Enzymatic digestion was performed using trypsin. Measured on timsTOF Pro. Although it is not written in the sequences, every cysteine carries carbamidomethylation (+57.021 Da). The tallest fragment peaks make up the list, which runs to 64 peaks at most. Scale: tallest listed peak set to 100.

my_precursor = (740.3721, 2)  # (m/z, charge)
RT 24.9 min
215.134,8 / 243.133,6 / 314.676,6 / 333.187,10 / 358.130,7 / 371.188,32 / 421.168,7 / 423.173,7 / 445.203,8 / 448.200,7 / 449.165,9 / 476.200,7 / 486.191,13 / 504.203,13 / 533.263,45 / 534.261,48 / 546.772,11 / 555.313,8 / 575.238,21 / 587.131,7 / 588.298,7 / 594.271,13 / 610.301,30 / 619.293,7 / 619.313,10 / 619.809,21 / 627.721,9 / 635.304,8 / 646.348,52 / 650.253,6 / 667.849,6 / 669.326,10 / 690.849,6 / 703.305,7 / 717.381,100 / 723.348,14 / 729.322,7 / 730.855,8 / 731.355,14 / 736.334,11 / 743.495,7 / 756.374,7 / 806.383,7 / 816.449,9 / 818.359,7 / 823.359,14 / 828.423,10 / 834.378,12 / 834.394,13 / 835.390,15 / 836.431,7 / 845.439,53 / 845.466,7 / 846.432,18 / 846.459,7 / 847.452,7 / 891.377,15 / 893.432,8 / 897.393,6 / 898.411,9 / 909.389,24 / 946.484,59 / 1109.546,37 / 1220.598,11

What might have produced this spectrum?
{"LEQYTQAIETAGR": "99%"}

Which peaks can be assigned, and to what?
- 717.38: y7
- 946.48: y9
- 845.44: y8
- 646.35: y6
- 534.26: b4
- 533.26: y5
- 1109.55: y10
- 371.19: b3
- 610.30: y11-H2O++
- 731.36: p-H2O++
- 834.39: b7
- 546.77: y10-NH3++
- 1220.60: y11-NH3
- 619.31: y11++
- 828.42: y8-NH3
- 635.30: b5
- 215.13: a2
- 421.17: internal EQY
- 314.68: y6-H2O++
- 243.13: b2

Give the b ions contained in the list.
b2, b3, b4, b5 and b7.

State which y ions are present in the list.
y5, y6, y7, y8, y9, y10 and y11.

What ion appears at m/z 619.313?
At m/z 619.313 the ion is y11++, which denotes the last 11 residues (QYTQAIETAGR), charge 2+.